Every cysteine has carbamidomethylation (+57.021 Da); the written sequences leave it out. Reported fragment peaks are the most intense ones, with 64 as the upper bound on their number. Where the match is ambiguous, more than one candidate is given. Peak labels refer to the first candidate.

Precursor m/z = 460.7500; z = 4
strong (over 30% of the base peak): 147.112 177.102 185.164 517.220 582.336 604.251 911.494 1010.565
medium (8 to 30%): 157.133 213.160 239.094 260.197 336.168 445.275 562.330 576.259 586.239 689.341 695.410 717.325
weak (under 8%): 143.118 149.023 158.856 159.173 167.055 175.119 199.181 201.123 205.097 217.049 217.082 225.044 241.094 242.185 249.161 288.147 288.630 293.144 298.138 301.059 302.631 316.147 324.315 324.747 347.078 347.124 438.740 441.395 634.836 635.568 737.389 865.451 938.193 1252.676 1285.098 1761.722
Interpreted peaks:
  147.112 y1
  185.164 internal IV-CO
  201.123 internal SI
  213.160 internal IV
  217.082 internal DT
  242.185 y2-H2O
  260.197 y2
  288.147 b2
  302.631 b5++
  445.275 y4
  517.220 b4
  562.330 y10++
  576.259 a5
  582.336 y5
  586.239 b5-H2O
  604.251 b5
  689.341 b12-H2O++
  695.410 y6
  717.325 b6
  911.494 y8
  1010.565 y9
Peptide candidates:
  MRNDSIIVDTLHGQLK, probability 0.99
Modified residues: none
Formula: C78H134N24O25S
Monoisotopic mass: 1838.9673 Da
Precursor error: +2.0 ppm
Bonds covered: 11 of 15
Protein: Ubiquitin carboxyl-terminal hydrolase (usp-4, V6CJY2)
Species: Caenorhabditis elegans
Neutral mass: 1838.971 Da
Order not fixed by the main ion series: M1-R2, N3-D4, D9-T10, G13-Q14

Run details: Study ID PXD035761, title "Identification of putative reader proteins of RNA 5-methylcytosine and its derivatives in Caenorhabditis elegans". The sample analysed here came from Caenorhabditis elegans. Conditions of this sample: material: whole worm lysate, RNA bait pulldown; time: gravid adult; medium: NGM plates with E. coli HB101. The protease used was trypsin. Measurements were performed with Q Exactive as the instrument. Processing: isotope clusters collapsed and converted to charge 1; other peaks left as measured.